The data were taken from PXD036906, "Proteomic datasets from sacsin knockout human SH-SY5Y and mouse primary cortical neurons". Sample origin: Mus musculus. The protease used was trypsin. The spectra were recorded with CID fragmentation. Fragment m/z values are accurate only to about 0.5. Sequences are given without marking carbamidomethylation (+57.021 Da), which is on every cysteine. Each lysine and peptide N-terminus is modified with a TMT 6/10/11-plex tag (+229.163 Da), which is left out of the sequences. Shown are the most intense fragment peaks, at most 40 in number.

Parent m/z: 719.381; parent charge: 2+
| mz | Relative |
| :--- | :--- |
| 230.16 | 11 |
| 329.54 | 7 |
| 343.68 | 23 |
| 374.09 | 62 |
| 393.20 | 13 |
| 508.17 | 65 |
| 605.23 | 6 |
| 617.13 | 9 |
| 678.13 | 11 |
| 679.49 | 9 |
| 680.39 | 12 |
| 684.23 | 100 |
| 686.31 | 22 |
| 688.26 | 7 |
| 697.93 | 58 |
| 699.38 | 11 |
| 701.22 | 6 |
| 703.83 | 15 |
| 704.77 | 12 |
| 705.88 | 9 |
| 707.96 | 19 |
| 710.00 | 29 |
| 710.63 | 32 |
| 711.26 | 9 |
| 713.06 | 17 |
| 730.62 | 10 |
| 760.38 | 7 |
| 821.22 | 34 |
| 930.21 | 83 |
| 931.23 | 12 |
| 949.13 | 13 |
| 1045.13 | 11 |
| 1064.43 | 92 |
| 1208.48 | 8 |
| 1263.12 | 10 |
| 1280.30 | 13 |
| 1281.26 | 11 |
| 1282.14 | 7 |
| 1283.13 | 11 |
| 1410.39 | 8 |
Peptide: YDSLIQDQAR, 0.99
Mods: only the fixed ones; Calculated monoisotopic mass: 1436.7462 Da; Explained intensity: 50%; Bonds covered: 6 of 9; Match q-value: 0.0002; Protein: Myomegalin (Pde4dip, Q80YT7); Organism: Mus musculus; Observed mass: 1436.747 Da
Assignments:
374.09 y3
617.13 y5
930.21 y8
1045.13 y9
393.20 b1
508.17 b2
707.96 b4
821.22 b5
949.13 b6
1064.43 b7
713.06 y6-NH3
710.63 parent-H2O^2